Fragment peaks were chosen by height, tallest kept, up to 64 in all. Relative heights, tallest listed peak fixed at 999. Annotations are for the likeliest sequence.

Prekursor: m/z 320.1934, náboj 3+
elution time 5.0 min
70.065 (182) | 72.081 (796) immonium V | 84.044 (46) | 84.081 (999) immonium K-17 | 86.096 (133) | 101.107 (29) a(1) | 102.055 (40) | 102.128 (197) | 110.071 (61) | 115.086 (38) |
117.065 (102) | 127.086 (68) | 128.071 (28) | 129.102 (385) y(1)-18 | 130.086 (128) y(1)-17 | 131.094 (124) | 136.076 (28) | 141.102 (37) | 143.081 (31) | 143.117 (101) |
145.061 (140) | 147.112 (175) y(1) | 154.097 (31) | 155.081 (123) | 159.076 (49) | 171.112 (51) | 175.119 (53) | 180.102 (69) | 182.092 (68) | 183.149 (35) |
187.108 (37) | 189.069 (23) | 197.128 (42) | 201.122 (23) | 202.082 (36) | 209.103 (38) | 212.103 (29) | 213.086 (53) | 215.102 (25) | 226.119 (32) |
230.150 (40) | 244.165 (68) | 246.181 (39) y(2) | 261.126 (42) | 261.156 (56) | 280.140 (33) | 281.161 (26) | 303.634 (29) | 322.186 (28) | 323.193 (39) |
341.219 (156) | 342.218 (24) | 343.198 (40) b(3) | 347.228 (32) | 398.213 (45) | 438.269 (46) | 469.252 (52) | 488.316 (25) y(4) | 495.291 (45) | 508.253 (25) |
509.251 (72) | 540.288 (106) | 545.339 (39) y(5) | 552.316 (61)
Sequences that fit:
#1 KVDAGGK(cam)VK (low, 60%)
Measured neutral mass: 957.558 Da

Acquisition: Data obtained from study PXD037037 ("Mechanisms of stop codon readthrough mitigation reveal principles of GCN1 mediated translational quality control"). Species in the dataset: Caenorhabditis elegans and Homo sapiens. Cleavage enzyme: trypsin. Instrument: Q Exactive HF, HCD.